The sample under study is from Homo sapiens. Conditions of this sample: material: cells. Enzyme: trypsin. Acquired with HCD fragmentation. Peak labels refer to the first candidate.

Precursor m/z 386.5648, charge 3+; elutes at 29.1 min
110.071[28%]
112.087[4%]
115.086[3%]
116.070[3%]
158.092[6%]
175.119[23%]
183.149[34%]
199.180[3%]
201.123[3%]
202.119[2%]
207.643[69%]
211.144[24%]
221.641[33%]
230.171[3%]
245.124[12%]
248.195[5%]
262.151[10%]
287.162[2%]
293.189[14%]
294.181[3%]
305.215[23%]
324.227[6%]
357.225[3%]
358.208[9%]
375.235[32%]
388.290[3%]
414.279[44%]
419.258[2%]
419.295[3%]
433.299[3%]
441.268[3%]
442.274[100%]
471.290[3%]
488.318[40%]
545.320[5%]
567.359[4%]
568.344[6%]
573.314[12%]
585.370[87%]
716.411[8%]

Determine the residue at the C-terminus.
Arginine, R.

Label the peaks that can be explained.
442.274 b1 | 585.370 y5 | 414.279 a1 | 488.318 y4 | 183.149 int(PL-CO) | 221.641 b1²⁺ | 375.235 y3 | 110.071 immonium H | 211.144 int(PL) | 175.119 y1 | 305.215 tag ion | 293.189 y5²⁺ | 245.124 y2-NH3 | 573.314 b2 | 262.151 y2 | 358.208 y3-NH3 | 716.411 y6 | 324.227 int(PLL) | 568.344 y5-NH3 | 158.092 y1-NH3 | 545.320 a2 | 567.359 y5-H2O | 112.087 immonium R-NH3 | 201.123 int(LS) | 357.225 y3-H2O | 471.290 y4-NH3 | 287.162 b2²⁺

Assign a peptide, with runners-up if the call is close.
[TMTpro]-HMPLLSR, probability 99%

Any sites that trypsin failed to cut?
Zero missed sites.